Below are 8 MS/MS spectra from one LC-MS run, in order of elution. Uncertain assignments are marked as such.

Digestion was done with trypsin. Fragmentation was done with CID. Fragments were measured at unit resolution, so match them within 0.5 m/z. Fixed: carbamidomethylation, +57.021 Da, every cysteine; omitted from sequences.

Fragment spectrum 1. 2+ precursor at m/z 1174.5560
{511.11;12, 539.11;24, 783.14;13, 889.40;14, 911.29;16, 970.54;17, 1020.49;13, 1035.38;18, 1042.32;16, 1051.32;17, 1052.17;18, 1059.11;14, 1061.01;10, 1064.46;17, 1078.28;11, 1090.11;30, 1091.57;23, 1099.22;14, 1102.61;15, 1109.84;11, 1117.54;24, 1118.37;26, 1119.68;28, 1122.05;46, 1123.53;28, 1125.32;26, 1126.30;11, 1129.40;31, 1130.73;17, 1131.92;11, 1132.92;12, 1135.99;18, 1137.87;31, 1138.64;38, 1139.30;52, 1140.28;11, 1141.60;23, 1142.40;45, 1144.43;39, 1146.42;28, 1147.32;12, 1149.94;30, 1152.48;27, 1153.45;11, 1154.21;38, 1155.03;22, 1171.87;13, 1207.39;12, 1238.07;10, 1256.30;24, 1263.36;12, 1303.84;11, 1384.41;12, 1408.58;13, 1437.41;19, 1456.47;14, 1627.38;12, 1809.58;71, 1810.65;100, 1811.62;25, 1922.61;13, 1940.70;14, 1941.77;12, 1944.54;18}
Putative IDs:
- APPAAMPSTSTEGVTGTSTEAQEK, 90%
Peak annotations:
- 1051.32: y10
- 1207.39: y12
- 1809.58: y18
- 1940.70: y19
- 1139.30: y23 2+
- 539.11: b6
- 911.29: b10
- 1141.60: b12
- 1123.53: b12-H2O
- 511.11: a6
- 1437.41: y14 or b16-H2O
- 1941.77: y19 isotope

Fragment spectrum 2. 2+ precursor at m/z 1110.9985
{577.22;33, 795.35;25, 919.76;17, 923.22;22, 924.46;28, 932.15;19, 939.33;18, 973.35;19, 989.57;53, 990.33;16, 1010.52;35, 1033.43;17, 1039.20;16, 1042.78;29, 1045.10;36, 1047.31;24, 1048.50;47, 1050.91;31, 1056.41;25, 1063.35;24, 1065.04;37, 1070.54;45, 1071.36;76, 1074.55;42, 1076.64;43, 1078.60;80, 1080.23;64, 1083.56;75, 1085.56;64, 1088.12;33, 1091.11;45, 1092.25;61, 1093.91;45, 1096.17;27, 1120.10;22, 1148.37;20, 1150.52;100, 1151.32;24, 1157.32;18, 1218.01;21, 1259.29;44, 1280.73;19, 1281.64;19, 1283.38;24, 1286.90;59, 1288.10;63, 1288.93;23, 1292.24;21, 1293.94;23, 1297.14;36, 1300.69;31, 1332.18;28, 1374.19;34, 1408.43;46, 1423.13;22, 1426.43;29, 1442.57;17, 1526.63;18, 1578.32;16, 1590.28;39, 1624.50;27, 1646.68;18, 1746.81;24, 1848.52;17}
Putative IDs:
- LYQVQYEM[Oxidation]PLCDQDSTSK, 90%
Peak annotations:
- 1150.52: y10
- 1426.43: y12
- 795.35: b6
- 924.46: b7
- 1071.36: b8
- 1281.64: b10
- 923.22: y8-NH3
- 1151.32: y10 isotope

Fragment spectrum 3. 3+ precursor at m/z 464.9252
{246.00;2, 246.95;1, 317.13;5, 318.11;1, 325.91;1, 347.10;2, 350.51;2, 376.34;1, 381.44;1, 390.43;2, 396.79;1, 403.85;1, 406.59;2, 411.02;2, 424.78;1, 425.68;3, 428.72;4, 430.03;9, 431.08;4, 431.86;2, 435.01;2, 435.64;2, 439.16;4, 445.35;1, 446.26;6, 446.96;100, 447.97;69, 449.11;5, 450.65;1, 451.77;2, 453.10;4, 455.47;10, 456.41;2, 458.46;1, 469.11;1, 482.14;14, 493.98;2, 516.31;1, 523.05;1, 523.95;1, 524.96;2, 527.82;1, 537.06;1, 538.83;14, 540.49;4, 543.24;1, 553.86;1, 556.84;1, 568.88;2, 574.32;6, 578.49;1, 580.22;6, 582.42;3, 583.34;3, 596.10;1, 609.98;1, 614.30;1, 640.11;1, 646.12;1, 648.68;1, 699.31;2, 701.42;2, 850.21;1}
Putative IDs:
- NHDAVLEALLAAR, 99%
Peak annotations:
- 246.00: y2
- 317.13: y3
- 430.03: y4
- 428.72: y8 2+
- 425.68: b8 2+
- 482.14: b9 2+
- 538.83: b10 2+
- 574.32: b11 2+

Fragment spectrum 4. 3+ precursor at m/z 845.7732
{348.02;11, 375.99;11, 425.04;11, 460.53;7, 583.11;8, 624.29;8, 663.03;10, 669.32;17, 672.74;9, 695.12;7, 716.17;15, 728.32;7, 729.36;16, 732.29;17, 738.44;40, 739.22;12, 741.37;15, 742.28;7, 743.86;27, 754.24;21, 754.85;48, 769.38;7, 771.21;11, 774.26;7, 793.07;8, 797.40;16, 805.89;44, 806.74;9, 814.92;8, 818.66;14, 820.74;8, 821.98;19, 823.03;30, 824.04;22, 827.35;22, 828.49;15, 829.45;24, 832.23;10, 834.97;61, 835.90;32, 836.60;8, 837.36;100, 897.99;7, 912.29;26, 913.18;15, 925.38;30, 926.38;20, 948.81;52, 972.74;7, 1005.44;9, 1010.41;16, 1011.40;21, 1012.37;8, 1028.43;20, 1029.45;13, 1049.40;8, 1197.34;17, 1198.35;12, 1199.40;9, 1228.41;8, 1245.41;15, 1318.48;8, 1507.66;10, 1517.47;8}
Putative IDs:
- EQKEPVM[Oxidation]AVPGDLAEPVPSLDLGK, 90%
Peak annotations:
- 729.36: y7
- 925.38: y9
- 1507.66: y15
- 754.85: y15 2+
- 1028.43: b9
- 741.37: b14 2+
- 805.89: b15 2+
- 912.29: b8-NH3
- 1010.41: b9-H2O
- 732.29: b14-H2O 2+
- 1011.40: b9-NH3 or y20 2+
- 926.38: y9 isotope
- 1029.45: b9 isotope

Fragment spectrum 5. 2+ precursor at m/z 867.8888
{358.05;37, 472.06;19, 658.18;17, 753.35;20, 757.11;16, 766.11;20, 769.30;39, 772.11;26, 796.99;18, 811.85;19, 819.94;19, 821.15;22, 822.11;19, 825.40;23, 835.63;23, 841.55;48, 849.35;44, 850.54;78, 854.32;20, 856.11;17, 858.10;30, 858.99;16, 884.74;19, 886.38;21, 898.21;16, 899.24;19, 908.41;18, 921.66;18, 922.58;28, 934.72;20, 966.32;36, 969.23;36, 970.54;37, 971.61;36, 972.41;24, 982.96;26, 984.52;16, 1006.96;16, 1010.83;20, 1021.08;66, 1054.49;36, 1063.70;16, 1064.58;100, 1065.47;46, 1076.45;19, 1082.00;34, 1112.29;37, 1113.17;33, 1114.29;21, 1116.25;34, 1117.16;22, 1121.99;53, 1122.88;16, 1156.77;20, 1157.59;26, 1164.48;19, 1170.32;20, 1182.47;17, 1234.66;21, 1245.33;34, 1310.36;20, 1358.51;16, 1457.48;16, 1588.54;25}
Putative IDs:
- DNFIEFAESEQFMK, 99%
Peak annotations:
- 769.30: y6
- 898.21: y7
- 969.23: y8
- 1116.25: y9
- 1245.33: y10
- 1358.51: y11
- 753.35: y12 2+
- 766.11: b6
- 966.32: b8
- 1182.47: b10
- 1310.36: b11
- 1457.48: b12
- 1588.54: b13
- 472.06: b4-H2O
- 1164.48: b10-H2O
- 1117.16: y9 isotope

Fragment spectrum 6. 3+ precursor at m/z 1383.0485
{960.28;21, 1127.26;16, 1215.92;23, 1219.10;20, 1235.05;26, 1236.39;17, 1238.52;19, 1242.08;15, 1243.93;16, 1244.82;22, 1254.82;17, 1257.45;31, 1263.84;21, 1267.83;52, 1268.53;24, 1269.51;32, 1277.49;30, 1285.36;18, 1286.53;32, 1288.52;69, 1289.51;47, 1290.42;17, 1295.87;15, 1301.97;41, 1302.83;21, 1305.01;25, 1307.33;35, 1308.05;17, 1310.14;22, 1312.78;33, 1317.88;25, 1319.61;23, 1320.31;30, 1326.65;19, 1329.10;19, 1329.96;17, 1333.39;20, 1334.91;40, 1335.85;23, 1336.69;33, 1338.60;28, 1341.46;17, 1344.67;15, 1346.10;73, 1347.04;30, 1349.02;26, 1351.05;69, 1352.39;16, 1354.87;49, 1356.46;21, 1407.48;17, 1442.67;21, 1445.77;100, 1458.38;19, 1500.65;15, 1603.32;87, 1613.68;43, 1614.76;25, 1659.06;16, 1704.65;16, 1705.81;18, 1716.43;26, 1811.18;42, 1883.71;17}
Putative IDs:
- [Gln->pyro-Glu]-QLMEEAKEPAFPELKPNLEPMQPEVPAPVVGLQPPASR, 60%
Peak annotations:
- 1288.52: y13
- 1613.68: y16
- 1445.77: y27 2+
- 1603.32: y30 2+
- 1346.10: y37 3+
- 1257.45: b11
- 1267.83: b22 2+
- 1127.26: b31 3+
- 1811.18: b33 2+
- 1289.51: y13 isotope
- 1614.76: y16 isotope

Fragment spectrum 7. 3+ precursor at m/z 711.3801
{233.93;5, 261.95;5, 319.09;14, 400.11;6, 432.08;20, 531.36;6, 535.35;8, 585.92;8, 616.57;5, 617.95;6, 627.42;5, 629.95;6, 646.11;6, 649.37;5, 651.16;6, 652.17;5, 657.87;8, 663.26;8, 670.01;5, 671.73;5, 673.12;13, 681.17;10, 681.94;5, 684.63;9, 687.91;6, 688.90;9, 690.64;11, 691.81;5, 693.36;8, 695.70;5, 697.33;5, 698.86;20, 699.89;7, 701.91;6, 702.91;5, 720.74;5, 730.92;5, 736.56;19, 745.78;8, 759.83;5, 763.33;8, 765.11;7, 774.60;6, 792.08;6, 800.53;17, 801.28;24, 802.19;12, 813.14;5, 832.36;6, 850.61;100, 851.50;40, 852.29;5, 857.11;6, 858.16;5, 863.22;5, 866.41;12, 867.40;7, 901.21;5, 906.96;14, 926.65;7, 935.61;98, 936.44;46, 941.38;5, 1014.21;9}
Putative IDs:
- M[Oxidation]ATLVVNKLGAGVDSGRQGSR, 98%
Peak annotations:
- 319.09: y3
- 432.08: y8 2+
- 801.28: y16 2+
- 850.61: y17 2+
- 906.96: y18 2+
- 693.36: b14 2+
- 935.61: b19 2+
- 684.63: b14-H2O 2+

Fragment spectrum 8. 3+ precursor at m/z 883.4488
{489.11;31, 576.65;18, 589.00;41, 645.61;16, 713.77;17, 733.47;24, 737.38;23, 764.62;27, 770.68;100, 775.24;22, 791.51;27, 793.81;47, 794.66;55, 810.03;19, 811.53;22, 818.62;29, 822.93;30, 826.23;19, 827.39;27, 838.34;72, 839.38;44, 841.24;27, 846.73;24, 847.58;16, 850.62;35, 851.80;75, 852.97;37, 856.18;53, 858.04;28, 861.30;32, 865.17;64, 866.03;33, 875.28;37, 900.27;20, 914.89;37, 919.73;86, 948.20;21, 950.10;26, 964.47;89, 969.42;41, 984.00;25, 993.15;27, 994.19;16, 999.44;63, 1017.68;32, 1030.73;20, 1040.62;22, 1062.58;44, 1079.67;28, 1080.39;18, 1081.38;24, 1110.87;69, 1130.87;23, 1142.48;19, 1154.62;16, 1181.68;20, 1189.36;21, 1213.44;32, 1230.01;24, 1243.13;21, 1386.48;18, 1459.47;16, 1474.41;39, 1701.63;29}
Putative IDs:
- DNDFLGLSADELIAIISSDGLNVEK, 90%
Peak annotations:
- 489.11: y4
- 861.30: y8
- 948.20: y9
- 775.24: b7
- 645.61: b12 2+
- 1474.41: b14
- 794.66: b15 2+
- 850.62: b16 2+
- 1080.39: b21 2+